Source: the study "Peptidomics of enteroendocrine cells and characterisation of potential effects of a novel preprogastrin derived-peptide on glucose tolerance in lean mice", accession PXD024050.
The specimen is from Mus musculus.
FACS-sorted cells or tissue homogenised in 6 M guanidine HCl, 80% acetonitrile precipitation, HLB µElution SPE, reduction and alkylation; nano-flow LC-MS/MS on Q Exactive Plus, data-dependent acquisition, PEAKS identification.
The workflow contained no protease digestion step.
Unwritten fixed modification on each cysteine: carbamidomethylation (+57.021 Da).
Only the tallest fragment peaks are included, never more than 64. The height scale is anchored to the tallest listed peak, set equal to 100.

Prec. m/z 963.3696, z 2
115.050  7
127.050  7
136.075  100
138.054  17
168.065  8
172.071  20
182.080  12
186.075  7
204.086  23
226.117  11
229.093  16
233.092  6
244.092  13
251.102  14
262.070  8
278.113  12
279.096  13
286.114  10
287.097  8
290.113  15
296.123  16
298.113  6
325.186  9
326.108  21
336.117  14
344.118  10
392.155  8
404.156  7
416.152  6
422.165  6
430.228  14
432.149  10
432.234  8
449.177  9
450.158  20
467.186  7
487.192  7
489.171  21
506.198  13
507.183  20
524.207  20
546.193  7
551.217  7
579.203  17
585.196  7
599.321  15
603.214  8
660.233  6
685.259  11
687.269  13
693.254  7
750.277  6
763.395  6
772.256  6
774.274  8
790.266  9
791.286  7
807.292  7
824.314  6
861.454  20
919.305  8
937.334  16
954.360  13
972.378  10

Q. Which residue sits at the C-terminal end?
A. Tyrosine [Y].

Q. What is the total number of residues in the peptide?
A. It contains 20 residues.

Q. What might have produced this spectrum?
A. DGYNEGGNFGGGNYGGGGNY (99%)

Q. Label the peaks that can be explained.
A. 182.080 -> y1, 296.123 -> y2, 467.186 -> y5, 524.207 -> y6, 687.269 -> y7, 972.378 -> y11, 336.117 -> b3, 450.158 -> b4, 579.203 -> b5, 807.292 -> b8, 954.360 -> b9, 278.113 -> y2-H2O, 279.096 -> y2-NH3, 392.155 -> y4-H2O, 507.183 -> y6-NH3, 432.149 -> b4-H2O, 790.266 -> b8-NH3, 937.334 -> b9-NH3, 422.165 -> a4, 115.050 -> internal-GG, 172.071 -> internal-GN, 229.093 -> internal-GGN, 244.092 -> internal-NE, 286.114 -> internal-GGGN, 136.075 -> immonium Y

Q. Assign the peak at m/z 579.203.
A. Peak m/z 579.203 -> b5: the first 5 residues (DGYNE), charge 1+.

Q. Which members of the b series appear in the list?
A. b3, b4, b5, b8 and b9.

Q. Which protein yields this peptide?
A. Heterogeneous nuclear ribonucleoprotein A3 (Hnrnpa3, Q8BG05), residues 311 to 330; number of other genes with the same peptide: 1.

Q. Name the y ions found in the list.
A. y1, y2, y5, y6, y7 and y11.